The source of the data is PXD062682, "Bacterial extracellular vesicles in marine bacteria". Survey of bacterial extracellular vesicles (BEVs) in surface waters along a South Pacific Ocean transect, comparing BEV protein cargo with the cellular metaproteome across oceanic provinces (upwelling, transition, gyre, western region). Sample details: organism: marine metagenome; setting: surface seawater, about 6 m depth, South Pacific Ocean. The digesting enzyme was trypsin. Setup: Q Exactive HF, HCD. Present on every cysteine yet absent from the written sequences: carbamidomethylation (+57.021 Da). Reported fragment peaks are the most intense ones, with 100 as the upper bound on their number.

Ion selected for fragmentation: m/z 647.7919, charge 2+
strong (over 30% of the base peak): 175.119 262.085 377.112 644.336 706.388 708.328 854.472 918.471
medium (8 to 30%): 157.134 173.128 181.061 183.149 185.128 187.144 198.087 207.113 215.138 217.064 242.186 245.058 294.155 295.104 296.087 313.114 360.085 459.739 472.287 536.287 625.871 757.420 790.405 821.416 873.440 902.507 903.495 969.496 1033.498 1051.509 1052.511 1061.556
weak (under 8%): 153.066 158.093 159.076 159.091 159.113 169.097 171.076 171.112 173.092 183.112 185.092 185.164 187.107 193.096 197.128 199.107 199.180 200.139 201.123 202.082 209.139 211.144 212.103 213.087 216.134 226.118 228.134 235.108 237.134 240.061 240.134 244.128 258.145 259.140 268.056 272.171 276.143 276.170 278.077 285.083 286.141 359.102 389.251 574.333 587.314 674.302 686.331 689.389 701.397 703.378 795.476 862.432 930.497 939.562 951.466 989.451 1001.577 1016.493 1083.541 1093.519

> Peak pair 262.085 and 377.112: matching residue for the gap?
A residue mass of 115.027, that of aspartate (D), matches the observed gap of 115.027.

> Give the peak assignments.
m/z 175.119: y1
m/z 276.170: y2
m/z 389.251: y3
m/z 536.287: y4
m/z 708.328: y6
m/z 821.416: y7
m/z 918.471: y8
m/z 459.739: y8(2+)
m/z 1033.498: y9
m/z 262.085: b2
m/z 377.112: b3
m/z 158.093: y1-NH3
m/z 259.140: y2-NH3
m/z 472.287: y4-CH4SO
m/z 587.314: y5-CH4SO
m/z 644.336: y6-CH4SO
m/z 757.420: y7-CH4SO
m/z 854.472: y8-CH4SO
m/z 969.496: y9-CH4SO
m/z 1083.541: y10-CH4SO
m/z 198.087: b2-CH4SO
m/z 245.058: b2-NH3
m/z 313.114: b3-CH4SO
m/z 359.102: b3-H2O
m/z 360.085: b3-NH3
m/z 286.141: int(IGD)

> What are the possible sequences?
M[Oxidation]NDPIGDM[Oxidation]LTR
Assignment confidence: 0.99

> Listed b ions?
b2 and b3.

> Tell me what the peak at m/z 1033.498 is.
At m/z 1033.498: y9, corresponding to the last 9 residues (DPIGDMLTR), charge 1+.

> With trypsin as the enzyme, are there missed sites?
None were missed.

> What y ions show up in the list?
y1, y2, y3, y4, y6, y7, y8 and y9.